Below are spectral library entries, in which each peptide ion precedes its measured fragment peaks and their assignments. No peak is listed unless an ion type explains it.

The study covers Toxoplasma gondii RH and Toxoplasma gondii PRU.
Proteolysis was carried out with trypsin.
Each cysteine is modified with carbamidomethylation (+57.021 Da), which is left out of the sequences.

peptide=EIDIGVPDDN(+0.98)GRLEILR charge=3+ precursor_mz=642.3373
175.120 4 y1+
197.129 4 internal VP
201.124 3 internal ID-CO
215.139 11 a2+
225.124 4 b2-H2O+
229.119 2 internal ID
243.135 1 b2+
286.140 5 internal DIG
328.115 2 internal PDD
340.151 11 b3-H2O+
358.162 4 b3+
401.288 4 y3+
428.773 74 y7++
443.141 3 internal PDDN(+0.98)
453.236 1 b4-H2O+
477.278 13 y8-H2O++
486.286 54 y8++
510.256 7 b5-H2O+
530.334 2 y4+
543.800 35 y9++
649.839 100 y11++
699.374 8 y12++
727.885 71 y13++
784.425 16 y14++
841.941 24 y15++
856.538 14 y7+
953.552 7 y8-H2O+
Posterior probability: 0.99